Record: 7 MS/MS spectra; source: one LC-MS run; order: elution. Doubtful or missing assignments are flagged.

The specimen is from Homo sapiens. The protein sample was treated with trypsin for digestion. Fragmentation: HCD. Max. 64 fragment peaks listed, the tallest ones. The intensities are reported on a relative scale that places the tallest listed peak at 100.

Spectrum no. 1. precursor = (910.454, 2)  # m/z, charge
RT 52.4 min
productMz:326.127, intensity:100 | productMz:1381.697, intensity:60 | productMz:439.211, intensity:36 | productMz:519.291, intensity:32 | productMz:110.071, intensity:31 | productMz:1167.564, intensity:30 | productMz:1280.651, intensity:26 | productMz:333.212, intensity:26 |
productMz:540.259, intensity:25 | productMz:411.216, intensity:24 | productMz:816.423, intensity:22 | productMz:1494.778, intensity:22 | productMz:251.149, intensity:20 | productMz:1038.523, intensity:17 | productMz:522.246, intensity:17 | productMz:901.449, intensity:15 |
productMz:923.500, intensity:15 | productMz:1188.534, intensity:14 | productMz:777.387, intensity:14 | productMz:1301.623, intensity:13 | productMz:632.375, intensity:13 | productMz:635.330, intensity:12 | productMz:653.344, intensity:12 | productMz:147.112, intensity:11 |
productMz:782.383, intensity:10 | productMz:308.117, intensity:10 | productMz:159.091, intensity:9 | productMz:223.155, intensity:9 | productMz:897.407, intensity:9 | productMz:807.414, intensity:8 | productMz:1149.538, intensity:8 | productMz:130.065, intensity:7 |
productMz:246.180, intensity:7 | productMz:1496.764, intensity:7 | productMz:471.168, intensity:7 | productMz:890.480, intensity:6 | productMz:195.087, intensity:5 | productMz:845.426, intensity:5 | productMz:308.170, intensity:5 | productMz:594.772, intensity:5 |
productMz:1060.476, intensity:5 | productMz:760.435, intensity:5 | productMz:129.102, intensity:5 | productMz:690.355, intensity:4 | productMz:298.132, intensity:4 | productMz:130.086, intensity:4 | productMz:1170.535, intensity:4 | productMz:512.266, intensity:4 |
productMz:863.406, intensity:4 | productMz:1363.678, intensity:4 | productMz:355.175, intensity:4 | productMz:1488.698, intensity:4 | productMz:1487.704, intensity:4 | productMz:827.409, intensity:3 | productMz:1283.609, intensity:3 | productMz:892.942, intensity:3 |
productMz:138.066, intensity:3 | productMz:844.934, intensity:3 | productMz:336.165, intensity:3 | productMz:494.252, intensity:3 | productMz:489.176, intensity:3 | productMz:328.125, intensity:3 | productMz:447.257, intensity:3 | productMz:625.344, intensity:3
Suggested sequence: MGHLTLEDYQIWSVK
Estimated probability: 99%
Mods: none
Formula: C83H126N20O24S
Matched intensity: 88%
Protein: Ubiquitin carboxyl-terminal hydrolase 32 (USP32, Q8NFA0)
Protein positions: 331-345
Annotation: 110.07: Imm-H, 129.10: y1-H2O+, 130.09: y1-NH3+, 147.11: y1+, 159.09: Imm-W, 195.09: GH internal, 223.16: HL-CO internal, 246.18: y2+, 251.15: HL internal, 298.13: a3+, 308.12: b3-H2O+, 308.17: GHL internal, 326.13: b3+, 333.21: y3+, 411.22: a4+, 439.21: b4+, 512.27: a5+, 519.29: y4+, 522.25: b5-H2O+, 540.26: b5+, 594.77: b10++, 625.34: a6+, 632.38: y5+, 635.33: b6-H2O+, 653.34: b6+, 760.44: y6+, 782.38: b7+, 807.41: y13-H2O++, 816.42: y13++, 844.93: y14++, 897.41: b8+, 901.45: precursor-H2O++, 923.50: y7+, 1038.52: y8+, 1060.48: b9+, 1167.56: y9+, 1188.53: b10+, 1280.65: y10+, 1283.61: b11-H2O+, 1301.62: b11+, 1363.68: y11-H2O+, 1381.70: y11+, 1487.70: b12+, 1488.70: b12+ iso1, 1494.78: y12+

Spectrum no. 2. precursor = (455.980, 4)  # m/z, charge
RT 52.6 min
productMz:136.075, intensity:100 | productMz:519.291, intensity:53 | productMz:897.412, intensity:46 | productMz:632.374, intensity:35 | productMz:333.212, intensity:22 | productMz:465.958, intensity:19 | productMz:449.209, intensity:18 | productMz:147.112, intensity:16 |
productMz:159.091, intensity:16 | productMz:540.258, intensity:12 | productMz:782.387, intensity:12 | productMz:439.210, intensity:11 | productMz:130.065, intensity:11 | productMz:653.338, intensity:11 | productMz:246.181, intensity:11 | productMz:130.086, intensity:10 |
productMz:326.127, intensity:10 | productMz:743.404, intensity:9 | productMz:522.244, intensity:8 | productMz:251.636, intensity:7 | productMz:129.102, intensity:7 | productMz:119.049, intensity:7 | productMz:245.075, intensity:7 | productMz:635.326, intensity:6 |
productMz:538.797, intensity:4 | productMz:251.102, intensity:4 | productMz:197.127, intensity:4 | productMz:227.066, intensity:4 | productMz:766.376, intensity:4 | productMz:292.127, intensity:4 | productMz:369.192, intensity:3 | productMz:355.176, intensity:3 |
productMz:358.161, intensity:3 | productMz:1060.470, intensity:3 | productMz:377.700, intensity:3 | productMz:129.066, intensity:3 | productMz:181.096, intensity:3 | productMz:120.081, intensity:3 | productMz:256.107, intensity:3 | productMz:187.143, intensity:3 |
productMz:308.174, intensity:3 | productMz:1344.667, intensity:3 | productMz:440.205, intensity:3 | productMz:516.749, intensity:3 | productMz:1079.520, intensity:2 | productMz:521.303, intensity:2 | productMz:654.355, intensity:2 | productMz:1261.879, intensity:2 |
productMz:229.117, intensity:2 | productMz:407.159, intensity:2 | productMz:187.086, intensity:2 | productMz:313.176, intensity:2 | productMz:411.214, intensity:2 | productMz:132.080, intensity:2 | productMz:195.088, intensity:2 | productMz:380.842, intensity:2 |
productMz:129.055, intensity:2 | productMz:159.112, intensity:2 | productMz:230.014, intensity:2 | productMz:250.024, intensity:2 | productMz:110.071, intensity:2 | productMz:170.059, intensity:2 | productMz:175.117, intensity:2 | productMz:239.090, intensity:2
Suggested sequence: MGHLTLEDYQIWSVK isolated at M+1
Estimated probability: 90%
Mods: none
Formula: C83H126N20O24S
Matched intensity: 79%
Protein: Ubiquitin carboxyl-terminal hydrolase 32 (USP32, Q8NFA0)
Protein positions: 331-345
Annotation: 110.07: Imm-H, 129.10: y1-H2O+, 130.09: y1-NH3+, 136.08: Imm-Y, 147.11: y1+, 159.09: Imm-W, 195.09: GH internal, 227.07: ED-H2O internal, 245.08: ED internal, 246.18: y2+, 251.64: y4-NH3++, 292.13: YQ internal, 326.13: b3+, 333.21: y3+, 358.16: LED internal, 411.21: a4+, 439.21: b4+, 440.21: b8-H2O++, 449.21: b8++, 519.29: y4+, 522.24: b5-H2O+, 540.26: b5+, 632.37: y5+, 635.33: b6-H2O+, 653.34: b6+, 743.40: y6-NH3+, 782.39: b7+, 897.41: b8+, 1060.47: b9+

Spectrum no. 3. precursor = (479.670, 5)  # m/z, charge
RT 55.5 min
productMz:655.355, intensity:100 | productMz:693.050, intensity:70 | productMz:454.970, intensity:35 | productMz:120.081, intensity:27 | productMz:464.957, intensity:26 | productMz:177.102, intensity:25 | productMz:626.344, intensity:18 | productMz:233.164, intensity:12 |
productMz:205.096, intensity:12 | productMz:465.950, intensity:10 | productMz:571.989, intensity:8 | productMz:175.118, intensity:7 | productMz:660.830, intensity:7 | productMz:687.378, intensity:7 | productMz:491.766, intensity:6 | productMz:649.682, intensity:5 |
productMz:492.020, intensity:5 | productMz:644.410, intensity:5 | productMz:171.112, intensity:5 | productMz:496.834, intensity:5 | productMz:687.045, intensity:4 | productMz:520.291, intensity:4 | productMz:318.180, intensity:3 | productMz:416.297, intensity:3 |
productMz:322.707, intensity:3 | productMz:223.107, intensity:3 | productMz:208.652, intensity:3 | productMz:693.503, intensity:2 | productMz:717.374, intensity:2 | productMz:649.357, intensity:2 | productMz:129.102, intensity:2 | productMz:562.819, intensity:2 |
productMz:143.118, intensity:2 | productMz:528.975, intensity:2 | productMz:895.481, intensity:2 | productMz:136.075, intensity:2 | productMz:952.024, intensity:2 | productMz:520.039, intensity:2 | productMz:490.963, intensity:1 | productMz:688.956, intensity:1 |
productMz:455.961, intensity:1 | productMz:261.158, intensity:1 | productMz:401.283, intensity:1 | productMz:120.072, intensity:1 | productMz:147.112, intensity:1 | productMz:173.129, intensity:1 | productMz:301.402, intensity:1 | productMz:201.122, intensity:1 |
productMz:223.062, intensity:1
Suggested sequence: IGFLSYEEALRRVTDVELKR
Estimated probability: 90%
Mods: none
Formula: C107H176N30O32
Matched intensity: 68%
Protein: Ubiquitin carboxyl-terminal hydrolase 32 (USP32, Q8NFA0)
Protein positions: 8-27
Annotation: 120.08: Imm-F, 136.08: Imm-Y, 143.12: a2+, 171.11: b2+, 173.13: LS-CO internal, 175.12: y1+, 177.10: GF-CO internal, 201.12: LS internal, 205.10: GF internal, 208.65: y3++, 233.16: FL-CO internal, 261.16: FL internal, 318.18: b3+, 322.71: y5++, 416.30: y3+, 528.98: y13+++, 571.99: y14+++, 626.34: y15+++, 644.41: y5+, 655.36: y16+++, 693.05: y17+++

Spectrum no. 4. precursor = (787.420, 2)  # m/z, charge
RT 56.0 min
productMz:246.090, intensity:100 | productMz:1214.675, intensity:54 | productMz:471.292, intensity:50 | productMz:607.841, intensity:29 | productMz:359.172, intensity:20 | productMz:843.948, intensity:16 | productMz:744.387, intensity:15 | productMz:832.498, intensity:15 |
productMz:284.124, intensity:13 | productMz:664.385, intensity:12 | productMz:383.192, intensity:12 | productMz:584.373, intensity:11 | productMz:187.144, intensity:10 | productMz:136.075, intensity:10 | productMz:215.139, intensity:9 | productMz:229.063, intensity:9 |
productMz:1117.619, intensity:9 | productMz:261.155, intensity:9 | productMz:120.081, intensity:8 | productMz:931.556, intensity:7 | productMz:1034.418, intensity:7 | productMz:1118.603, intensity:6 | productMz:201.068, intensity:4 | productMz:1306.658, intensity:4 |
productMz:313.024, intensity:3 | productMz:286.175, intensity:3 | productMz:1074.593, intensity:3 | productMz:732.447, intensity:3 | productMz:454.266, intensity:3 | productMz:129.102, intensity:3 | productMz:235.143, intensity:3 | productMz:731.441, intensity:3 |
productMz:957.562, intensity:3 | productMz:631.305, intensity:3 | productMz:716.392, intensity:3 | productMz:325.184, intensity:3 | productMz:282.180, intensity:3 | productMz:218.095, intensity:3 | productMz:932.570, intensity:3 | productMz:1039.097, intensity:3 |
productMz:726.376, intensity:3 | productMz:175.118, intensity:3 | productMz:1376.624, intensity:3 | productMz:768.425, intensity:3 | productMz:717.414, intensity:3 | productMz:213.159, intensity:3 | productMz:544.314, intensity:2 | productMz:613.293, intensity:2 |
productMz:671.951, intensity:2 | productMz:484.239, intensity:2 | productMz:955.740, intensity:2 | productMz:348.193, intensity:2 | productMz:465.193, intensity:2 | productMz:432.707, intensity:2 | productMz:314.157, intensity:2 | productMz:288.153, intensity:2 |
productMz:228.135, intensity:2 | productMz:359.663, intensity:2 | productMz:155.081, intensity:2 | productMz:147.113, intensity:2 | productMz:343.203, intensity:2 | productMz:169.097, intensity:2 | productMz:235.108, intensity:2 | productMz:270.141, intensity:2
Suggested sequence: MNLPGEVTFLPLNK isolated at M+1
Estimated probability: 90%
Mods: none
Formula: C72H117N17O20S
Matched intensity: 72%
Protein: Structural maintenance of chromosomes protein 3 (SMC3, Q9UQE7)
Protein positions: 579-592
Annotation: 120.08: Imm-F, 129.10: y1-H2O+, 147.11: y1+, 155.08: PG internal, 218.10: a2+, 228.14: NL internal, 229.06: b2-NH3+, 246.09: b2+, 261.16: y2+, 284.12: PGE internal, 325.18: NLP internal, 348.19: VTF internal, 359.17: b3+, 383.19: PGEV internal, 454.27: y4-NH3+, 471.29: y4+, 484.24: PGEVT internal, 584.37: y5+, 607.84: y11++, 631.31: PGEVTF internal, 664.39: y12++, 731.44: y6+, 732.45: y6+ iso1, 832.50: y7+, 931.56: y8+, 1117.62: y10+, 1214.68: y11+

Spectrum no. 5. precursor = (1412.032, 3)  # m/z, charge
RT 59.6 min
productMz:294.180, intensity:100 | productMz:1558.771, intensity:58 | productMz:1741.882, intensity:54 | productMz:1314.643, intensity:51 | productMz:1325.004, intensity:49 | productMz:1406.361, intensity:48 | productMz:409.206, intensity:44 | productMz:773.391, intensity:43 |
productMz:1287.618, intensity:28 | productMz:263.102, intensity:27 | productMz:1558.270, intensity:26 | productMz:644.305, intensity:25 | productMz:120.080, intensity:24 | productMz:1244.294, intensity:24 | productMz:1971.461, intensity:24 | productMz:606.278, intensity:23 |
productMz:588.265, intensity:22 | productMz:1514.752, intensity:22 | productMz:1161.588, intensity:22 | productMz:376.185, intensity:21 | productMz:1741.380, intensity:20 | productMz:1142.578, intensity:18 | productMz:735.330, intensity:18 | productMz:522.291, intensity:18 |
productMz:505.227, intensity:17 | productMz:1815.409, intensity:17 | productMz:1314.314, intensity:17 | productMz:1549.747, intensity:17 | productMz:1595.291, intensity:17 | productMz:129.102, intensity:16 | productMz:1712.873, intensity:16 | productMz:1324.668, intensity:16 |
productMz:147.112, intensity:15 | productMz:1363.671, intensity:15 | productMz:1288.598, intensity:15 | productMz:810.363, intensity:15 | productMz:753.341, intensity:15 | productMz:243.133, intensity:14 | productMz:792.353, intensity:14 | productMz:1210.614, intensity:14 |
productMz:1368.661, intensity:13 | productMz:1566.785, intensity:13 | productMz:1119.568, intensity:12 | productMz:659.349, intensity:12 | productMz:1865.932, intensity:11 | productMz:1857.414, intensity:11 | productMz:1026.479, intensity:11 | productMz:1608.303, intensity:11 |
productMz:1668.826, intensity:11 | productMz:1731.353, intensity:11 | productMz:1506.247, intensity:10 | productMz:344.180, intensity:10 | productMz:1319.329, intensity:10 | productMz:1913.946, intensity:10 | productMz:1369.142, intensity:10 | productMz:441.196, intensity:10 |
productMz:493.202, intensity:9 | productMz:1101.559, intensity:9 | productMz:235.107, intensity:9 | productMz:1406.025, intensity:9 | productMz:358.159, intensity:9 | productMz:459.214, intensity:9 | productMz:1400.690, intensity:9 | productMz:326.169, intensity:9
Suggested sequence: FDLETFGPLVSPPIRPSLSEGLFNAFDENRDNHIDFK
Estimated probability: 90%
Mods: none
Formula: C193H285N49O59
Matched intensity: 69%
Protein: Ubiquitin carboxyl-terminal hydrolase 32 (USP32, Q8NFA0)
Protein positions: 215-251
Annotation: 120.08: Imm-F, 129.10: y1-H2O+, 147.11: y1+, 235.11: a2+, 243.13: LE internal, 263.10: b2+, 294.18: y2+, 326.17: LET-H2O internal, 344.18: LET internal, 358.16: DLE internal, 376.19: b3+, 409.21: y3+, 505.23: b4+, 522.29: y4+, 588.27: b5-H2O+, 606.28: b5+, 644.31: y10++, 659.35: y5+, 735.33: b6-H2O+, 753.34: b6+, 773.39: y6+, 792.35: b7-H2O+, 810.36: b7+, 1026.48: y17++, 1101.56: b10-H2O+, 1119.57: b10+, 1324.67: y35+++, 1325.00: y35+++ iso1, 1406.03: precursor-H2O+++, 1406.36: precursor-NH3+++, 1514.75: y26++, 1549.75: y27-NH3++, 1558.27: y27++, 1558.77: y27++ iso1, 1712.87: y30++, 1731.35: b31++, 1741.38: y31++, 1741.88: y31++ iso1

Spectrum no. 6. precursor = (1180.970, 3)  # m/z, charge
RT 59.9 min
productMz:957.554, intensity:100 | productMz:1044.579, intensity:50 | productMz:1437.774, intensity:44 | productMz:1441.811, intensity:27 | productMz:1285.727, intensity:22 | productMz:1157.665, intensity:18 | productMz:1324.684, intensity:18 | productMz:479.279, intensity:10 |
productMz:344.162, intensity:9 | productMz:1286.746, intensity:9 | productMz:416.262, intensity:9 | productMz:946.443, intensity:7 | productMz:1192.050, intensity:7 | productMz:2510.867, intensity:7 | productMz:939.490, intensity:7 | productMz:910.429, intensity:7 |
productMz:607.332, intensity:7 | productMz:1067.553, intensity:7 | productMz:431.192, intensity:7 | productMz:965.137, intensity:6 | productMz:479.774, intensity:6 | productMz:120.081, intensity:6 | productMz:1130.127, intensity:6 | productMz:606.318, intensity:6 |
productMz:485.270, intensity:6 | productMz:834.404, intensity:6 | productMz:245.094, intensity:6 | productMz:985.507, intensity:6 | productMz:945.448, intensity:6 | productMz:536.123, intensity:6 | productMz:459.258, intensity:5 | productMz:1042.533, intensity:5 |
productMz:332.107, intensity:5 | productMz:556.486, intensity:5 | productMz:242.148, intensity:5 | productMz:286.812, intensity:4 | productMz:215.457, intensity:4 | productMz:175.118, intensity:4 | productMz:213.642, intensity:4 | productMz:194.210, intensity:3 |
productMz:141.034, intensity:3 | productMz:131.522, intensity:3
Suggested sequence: M[Oxidation]QPVTIASLQASVLPMVSMVGVQLSPPVTFQLR
Estimated probability: 60%
Annotation: 120.08: Imm-F, 175.12: y1+, 242.15: LQ internal, 416.26: y3+, 479.28: y8++, 939.49: b9-H2O+, 957.55: y8+, 1044.58: y9+, 1067.55: b10-H2O+, 1157.67: y10+, 1285.73: y11+, 1324.68: b13-H2O+, 1437.77: b14-H2O+, 1441.81: y13+

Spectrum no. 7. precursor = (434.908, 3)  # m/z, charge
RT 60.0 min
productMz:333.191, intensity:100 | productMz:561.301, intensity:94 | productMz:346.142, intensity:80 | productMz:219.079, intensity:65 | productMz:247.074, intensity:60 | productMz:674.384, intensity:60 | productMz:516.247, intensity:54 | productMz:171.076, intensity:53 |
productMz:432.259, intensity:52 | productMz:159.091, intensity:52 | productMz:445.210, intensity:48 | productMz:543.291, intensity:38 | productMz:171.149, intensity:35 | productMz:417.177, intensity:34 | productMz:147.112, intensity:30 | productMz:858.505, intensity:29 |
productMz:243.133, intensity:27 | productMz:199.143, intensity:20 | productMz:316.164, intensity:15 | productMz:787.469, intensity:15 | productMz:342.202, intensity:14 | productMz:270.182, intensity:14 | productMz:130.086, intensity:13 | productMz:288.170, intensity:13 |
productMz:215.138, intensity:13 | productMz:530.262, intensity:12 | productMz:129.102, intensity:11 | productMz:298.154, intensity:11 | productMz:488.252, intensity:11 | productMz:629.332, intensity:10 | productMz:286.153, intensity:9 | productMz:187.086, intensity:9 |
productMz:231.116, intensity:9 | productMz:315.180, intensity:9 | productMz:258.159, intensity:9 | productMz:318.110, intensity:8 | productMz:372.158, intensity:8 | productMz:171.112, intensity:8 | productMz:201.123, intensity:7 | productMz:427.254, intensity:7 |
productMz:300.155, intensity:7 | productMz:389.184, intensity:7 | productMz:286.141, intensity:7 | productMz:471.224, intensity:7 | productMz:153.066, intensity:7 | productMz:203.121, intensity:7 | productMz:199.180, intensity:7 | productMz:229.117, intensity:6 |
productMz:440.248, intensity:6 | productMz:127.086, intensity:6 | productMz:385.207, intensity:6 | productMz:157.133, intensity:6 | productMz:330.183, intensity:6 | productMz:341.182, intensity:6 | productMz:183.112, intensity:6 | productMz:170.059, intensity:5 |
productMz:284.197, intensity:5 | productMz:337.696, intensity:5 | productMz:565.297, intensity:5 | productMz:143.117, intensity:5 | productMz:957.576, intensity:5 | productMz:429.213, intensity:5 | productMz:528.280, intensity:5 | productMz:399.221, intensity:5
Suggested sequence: DMVVALLEVWK
Estimated probability: 99%
Mods: none
Formula: C61H99N13O16S
Matched intensity: 81%
Protein: Ubiquitin carboxyl-terminal hydrolase 32 (USP32, Q8NFA0)
Protein positions: 291-301
Annotation: 129.10: y1-H2O+, 130.09: y1-NH3+, 143.12: VA-CO internal, 147.11: y1+, 159.09: Imm-W, 171.11: VA internal, 171.15: VV-CO internal, 199.14: VV internal, 201.12: EV-CO internal, 203.12: MV-CO internal, 215.14: LE-CO internal, 219.08: a2+, 229.12: EV internal, 231.12: MV internal, 243.13: LE internal, 247.07: b2+, 258.16: VW-CO internal, 270.18: VVA internal, 284.20: VAL internal, 286.15: VW internal, 315.18: y2-H2O+, 316.16: y2-NH3+, 330.18: MVV internal, 333.19: y2+, 337.70: y5++, 342.20: LEV internal, 346.14: b3+, 427.25: ALLE internal, 432.26: y3+, 445.21: b4+, 488.25: a5+, 516.25: b5+, 528.28: LEVW internal, 543.29: y4-H2O+, 561.30: y4+, 629.33: b6+, 674.38: y5+, 787.47: y6+, 858.51: y7+, 957.58: y8+